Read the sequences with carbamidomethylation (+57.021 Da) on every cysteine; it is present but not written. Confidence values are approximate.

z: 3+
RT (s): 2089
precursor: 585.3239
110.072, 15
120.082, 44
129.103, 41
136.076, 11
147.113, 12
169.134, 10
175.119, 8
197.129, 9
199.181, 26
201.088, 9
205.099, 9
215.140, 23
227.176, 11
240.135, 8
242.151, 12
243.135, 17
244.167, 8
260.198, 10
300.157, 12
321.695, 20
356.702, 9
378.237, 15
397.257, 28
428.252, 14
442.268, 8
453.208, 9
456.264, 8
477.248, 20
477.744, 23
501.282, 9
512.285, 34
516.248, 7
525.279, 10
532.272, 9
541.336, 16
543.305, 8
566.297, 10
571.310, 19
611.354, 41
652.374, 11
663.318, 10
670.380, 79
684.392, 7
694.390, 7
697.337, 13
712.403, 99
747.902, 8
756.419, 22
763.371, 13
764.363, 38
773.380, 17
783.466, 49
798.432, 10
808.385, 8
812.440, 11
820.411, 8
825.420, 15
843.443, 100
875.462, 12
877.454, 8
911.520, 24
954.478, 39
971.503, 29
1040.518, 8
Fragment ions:
y1	147.113
y2	260.198
y3	397.257
y4	512.285
y5	611.354
y6	712.403
y6++	356.702
y7	843.443
y8	971.503
y13++	756.419
b2	243.135
b4	442.268
b5	571.310
b6	670.380
b7	783.466
b8	911.520
b8++	456.264
y1-H2O	129.103
y6-H2O	694.390
y8-NH3	954.478
y8-H2O++	477.248
y8-NH3++	477.744
y13-NH3++	747.902
b6-H2O	652.374
a2	215.140
int. AE	201.088
int. LQ	242.151
int. AEV	300.157
int. KAEV	428.252
int. TVDH	453.208
imm(H)	110.072
Hits:
* LEKAEVLQMTVDHLK: almost certain
PTMs: none
Molecular formula: C77H132N20O24S
Intensity explained: 66%
Backbone bonds with an ion: 12 of 14
Protein: Hairy/enhancer-of-split related with YRPW motif-like protein (HEYL, Q9NQ87)
Order taken from the database: L1-E2, K3-A4
Probable second peptide in the scan: ILAGDKNYITMDELR, 3+, precursor 584.64. Ions: y1 175.119, b2 227.176, y4 532.272, y5 663.318, y6 764.363, b8 875.462, y7 877.454, y8 1040.518

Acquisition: The specimen is from Homo sapiens. Proteolytic enzyme: trypsin. The peptide ions were fragmented by HCD.